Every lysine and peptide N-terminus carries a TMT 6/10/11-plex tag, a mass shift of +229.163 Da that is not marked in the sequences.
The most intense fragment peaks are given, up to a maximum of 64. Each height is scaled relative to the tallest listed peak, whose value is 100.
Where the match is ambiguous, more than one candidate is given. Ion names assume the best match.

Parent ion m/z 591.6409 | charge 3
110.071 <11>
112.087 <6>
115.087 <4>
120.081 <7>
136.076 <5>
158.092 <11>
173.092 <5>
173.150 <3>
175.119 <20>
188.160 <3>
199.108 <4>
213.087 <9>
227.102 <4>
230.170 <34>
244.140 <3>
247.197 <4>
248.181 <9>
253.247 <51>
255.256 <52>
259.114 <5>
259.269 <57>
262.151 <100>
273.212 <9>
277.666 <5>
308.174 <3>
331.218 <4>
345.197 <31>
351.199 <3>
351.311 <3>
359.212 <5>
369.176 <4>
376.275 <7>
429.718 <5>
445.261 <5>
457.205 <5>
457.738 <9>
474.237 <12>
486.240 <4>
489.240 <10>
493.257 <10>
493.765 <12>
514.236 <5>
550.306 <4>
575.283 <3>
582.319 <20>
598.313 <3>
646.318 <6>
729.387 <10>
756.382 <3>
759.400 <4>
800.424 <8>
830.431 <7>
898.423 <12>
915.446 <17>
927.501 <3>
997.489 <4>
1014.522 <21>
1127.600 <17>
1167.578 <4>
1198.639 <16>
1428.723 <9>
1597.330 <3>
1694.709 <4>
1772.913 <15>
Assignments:
ion	m/z
Imm-R-NH3	112.087
y(1)-NH3	158.092
AT internal	173.092
y(1)	175.119
TP internal	199.108
PD internal	213.087
whole tag	230.170
y(2)-H2O	244.140
y(2)	262.151
b(3) 2+	308.174
b(1)	345.197
b(5) 2+	429.718
y(4)-NH3	457.205
y(4)	474.237
NRNE internal	514.236
y(5)	575.283
b(3)-NH3	598.313
y(6)	646.318
b(4)	729.387
b(12) 2+	756.382
y(7)	759.400
b(6)-NH3	898.423
b(6)	915.446
b(7)-NH3	997.489
b(7)	1014.522
b(8)	1127.600
b(9)	1198.639
y(13)	1428.723
precursor	1772.913
Leading candidate: N[Deamidated]NRNEGVLATPDSR
Est. probability: 95%
Alternative assignments: n/a
Elemental formula: C69[13C]4H122N23[15N]O27
Source protein: Cupin type-1 domain-containing protein (KIW84_032049, A0A9D4XTC5)
Position in protein: 544-557
Protein's organism: Pisum sativum
Order not fixed by the main ion series: N2-R3, P11-D12

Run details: Sample source (organism): Lathyrus oleraceus subsp. oleraceus. Experimental condition: material: seed protein isolate. The peptides result from digestion with trypsin. The data come from Q Exactive.